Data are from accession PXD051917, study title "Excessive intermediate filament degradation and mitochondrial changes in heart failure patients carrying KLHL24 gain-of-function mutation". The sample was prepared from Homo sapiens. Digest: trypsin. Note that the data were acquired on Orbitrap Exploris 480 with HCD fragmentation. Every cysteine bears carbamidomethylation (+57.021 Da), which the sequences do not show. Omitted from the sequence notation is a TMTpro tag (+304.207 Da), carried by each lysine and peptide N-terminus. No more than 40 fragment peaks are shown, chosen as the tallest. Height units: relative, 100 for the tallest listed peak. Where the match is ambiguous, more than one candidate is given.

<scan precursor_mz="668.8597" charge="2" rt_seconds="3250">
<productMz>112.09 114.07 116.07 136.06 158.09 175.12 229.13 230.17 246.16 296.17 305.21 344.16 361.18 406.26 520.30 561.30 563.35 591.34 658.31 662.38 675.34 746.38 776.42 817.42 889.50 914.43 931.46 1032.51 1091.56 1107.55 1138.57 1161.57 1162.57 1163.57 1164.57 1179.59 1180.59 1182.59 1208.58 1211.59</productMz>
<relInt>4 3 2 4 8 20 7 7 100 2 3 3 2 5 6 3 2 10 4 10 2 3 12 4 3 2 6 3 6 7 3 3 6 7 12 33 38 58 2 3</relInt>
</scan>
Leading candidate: TNAANLSDAR
Conf.: almost certain, 99%
Lower-ranked matches: n/a
Modifications: only the fixed ones; Molecular formula: C48[13C]7H94N16[15N]2O20; Monoisotopic mass: 1335.7067 Da; Protein match: Nebulin-related-anchoring protein (NRAP, Q86VF7); Location: 1262-1271; Neutral mass: 1335.705 Da; Order not shown by the fragments: none
Fragment ions:
imm(R-NH3) 112.09
y1-NH3 158.09
y1 175.12
y2-NH3 229.13
y2 246.16
cleaved tag 305.21
y3-NH3 344.16
y3 361.18
b1 406.26
b2 520.30
y5 561.30
a3 563.35
b3 591.34
y6-NH3 658.31
b4 662.38
y6 675.34
y7 746.38
b5 776.42
y8 817.42
b6 889.50
y9-NH3 914.43
y9 931.46
b8 1091.56